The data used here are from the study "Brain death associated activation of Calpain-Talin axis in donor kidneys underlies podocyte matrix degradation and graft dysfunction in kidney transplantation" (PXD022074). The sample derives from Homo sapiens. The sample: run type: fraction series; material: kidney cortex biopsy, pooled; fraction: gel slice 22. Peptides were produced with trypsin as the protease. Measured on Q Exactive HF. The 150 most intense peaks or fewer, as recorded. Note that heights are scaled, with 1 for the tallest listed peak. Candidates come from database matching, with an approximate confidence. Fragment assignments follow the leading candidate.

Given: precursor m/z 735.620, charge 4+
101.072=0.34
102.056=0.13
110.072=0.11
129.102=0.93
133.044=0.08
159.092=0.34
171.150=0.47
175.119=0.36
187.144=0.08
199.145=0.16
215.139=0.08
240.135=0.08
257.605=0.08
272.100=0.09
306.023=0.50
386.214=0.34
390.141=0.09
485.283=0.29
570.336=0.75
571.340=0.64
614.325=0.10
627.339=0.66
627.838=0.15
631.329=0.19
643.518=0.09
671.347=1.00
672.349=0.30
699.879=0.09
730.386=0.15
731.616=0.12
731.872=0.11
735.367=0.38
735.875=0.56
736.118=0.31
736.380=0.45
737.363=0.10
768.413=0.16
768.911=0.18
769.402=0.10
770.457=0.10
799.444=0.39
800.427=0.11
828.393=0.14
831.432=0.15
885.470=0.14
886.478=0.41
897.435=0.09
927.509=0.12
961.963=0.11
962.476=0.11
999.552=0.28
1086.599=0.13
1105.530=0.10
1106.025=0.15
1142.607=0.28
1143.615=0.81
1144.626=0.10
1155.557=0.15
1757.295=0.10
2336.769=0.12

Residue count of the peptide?
Peptide length = 24 residues.

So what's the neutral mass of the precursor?
The m/z less the proton mass (1.00728), all multiplied by 4, is 2938.451 Da.

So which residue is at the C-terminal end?
R, that is, arginine.

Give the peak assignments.
imm. Q (101.072) | imm. E (102.056) | imm. H (110.072) | imm. C(cam) (133.044) | imm. W (159.092) | y1 (175.119) | y3 (386.214) | internal C[Carbamidomethyl]QT (390.141) | y4 (485.283) | y5 (614.325) | b5 (631.329) | y6 (671.347) | y6 iso1 (672.349) | y12^2 (699.879) | b6 (730.386) | y18^3 (737.363) | y13^2 (768.413) | y13^2 iso1 (768.911) | y7 (799.444) | b7 (831.432) | y15^2 (897.435) | y8 (927.509) | y16^2 (961.963) | y18^2 (1105.530) | y18^2 iso1 (1106.025)

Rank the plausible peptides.
* KC[Carbamidomethyl]QTIVTWEEEHLVC[Carbamidomethyl]VQKGEVPNR: 0.99

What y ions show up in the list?
y1, y3, y4, y5, y6, y7, y8, y12, y13, y15, y16 and y18.

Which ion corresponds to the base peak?
What appears at m/z 671.347 is y6, namely the last 6 residues (GEVPNR), charge 1+.

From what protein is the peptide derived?
Retinol-binding protein 5 (RBP5, P82980), residues 82 to 105.